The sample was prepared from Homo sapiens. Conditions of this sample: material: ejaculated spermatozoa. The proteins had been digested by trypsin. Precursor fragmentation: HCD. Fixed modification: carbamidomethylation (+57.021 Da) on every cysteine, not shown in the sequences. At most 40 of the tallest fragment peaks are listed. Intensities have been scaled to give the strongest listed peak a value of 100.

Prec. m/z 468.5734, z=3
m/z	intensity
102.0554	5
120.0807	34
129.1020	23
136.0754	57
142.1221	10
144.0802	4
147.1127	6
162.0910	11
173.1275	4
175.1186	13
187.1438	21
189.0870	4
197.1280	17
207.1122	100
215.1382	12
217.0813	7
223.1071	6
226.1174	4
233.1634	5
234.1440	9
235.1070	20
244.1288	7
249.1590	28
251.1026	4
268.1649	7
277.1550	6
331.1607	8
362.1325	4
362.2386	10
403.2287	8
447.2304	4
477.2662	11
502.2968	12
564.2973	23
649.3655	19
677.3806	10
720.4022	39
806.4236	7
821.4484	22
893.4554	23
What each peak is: 207.1122 [a2+], 136.0754 [immonium Y], 120.0807 [immonium F], 249.1590 [internal-LY-CO], 893.4554 [y8+], 129.1020 [y1-H2O+], 564.2973 [y5+], 235.1070 [b2+], 477.2662 [y4+], 677.3806 [y6+], 362.2386 [y3+], 234.1440 [y2+], 331.1607 [internal-SN[+0.9840]K], 806.4236 [y7+], 244.1288 [internal-N[+0.9840]K], 217.0813 [internal-SE], 223.1071 [internal-YS-CO], 147.1127 [y1+], 277.1550 [internal-LY], 102.0554 [immonium E], 251.1026 [internal-YS], 189.0870 [internal-SE-CO], 447.2304 [y8++]
Proposed peptide: SFLYSELSN[+0.9840]KSK (confidence 99%)
Mods: deamidation on N9
Chemical formula: C63H98N14O22
Monoisotopic mass: 1402.6980 Da
Mass error: +0.3 ppm
Matched intensity: 66%
Cleavages seen: 9 of 11
Protein match: A-kinase anchor protein 4 (AKAP4, Q5JQC9)
Position in protein: 300-311
Species: Homo sapiens
Measured neutral mass: 1402.698 Da
Order not shown by the fragments: S1-F2, L3-Y4